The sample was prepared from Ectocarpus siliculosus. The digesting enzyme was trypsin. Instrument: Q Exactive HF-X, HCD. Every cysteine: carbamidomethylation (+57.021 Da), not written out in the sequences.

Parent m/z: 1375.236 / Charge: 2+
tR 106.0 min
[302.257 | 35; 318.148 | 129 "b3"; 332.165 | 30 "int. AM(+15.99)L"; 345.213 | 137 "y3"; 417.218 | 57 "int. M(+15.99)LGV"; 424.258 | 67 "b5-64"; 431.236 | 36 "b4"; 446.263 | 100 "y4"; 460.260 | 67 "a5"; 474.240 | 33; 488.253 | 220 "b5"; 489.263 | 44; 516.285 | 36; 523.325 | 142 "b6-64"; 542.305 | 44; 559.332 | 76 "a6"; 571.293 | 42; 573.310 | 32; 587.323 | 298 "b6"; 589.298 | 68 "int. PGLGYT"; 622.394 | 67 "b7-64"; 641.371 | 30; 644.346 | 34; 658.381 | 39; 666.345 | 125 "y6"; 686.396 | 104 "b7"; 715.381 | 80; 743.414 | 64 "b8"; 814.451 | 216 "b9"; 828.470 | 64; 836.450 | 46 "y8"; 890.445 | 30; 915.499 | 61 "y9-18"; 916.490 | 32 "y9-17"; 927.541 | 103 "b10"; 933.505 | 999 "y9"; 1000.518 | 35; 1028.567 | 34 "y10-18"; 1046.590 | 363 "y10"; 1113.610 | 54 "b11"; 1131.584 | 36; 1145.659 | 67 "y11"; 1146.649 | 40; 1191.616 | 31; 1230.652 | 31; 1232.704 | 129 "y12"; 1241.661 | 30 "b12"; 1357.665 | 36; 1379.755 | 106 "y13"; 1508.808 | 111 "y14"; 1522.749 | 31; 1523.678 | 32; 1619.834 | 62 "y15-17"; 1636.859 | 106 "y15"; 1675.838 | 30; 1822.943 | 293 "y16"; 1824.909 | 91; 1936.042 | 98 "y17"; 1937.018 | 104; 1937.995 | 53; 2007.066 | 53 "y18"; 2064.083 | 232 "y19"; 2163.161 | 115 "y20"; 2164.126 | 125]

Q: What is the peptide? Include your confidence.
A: VAM(+15.99)LGVVGAIWQEFSVLPGLGYTPTK
Estimated probability: 99%

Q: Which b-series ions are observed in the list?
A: b3, b4, b5, b6, b7, b8, b9, b10, b11 and b12.

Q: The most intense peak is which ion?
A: m/z 933.505 is due to y9, that is, the last 9 residues (PGLGYTPTK), charge 1+.

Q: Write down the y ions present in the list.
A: y3, y4, y6, y8, y9, y10, y11, y12, y13, y14, y15, y16, y17, y18, y19 and y20.

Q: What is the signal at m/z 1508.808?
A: The m/z 1508.808 peak is y14, meaning the last 14 residues (EFSVLPGLGYTPTK), charge 1+.